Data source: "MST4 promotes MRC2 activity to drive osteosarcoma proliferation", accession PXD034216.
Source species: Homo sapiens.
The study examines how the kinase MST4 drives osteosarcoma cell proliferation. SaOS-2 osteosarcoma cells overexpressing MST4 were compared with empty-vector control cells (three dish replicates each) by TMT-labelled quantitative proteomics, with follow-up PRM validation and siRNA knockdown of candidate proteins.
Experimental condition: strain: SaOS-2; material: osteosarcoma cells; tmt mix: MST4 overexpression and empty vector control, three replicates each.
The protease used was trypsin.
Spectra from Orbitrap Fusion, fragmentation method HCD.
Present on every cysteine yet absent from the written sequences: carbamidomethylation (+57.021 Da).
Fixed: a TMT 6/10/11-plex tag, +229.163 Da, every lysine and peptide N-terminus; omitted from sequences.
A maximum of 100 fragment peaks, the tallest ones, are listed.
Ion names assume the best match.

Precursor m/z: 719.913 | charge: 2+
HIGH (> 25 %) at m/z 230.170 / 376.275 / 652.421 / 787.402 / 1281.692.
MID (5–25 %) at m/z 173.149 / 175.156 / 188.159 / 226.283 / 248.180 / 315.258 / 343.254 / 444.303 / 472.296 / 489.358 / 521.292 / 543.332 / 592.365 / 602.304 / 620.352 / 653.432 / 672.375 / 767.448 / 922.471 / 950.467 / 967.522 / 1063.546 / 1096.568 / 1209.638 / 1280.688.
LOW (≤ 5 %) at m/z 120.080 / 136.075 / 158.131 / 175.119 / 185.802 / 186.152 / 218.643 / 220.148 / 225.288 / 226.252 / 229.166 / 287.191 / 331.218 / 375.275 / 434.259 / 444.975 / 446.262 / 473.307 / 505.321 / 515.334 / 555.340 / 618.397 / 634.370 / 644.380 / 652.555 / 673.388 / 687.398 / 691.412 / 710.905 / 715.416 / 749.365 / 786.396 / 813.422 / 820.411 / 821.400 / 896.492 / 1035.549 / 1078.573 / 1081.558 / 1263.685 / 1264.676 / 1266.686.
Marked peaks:
mz,ion
376.275,y1
489.358,y2
652.421,y3
767.448,y4
896.492,y5
967.522,y6
1096.568,y7
343.254,b1
472.296,b2
543.332,b3
672.375,b4
787.402,b5
950.467,b6
1063.546,b7
315.258,a1
444.303,a2
515.334,a3
644.380,a4
922.471,a6
1035.549,a7
710.905,precursor-H2O++
136.075,imm Y
230.170,whole tag
ID: LEAEDYLK, probability 99%
Modifications: only the fixed ones
Elemental formula: C60[13C]8H109N11[15N]2O20
Theoretical neutral mass: 1437.8121 Da
Intensity explained: 64%
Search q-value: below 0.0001
Protein match: Phosphoinositide 3-kinase regulatory subunit 4 (PIK3R4, Q99570)
Species: Homo sapiens
Order not shown by the fragments: none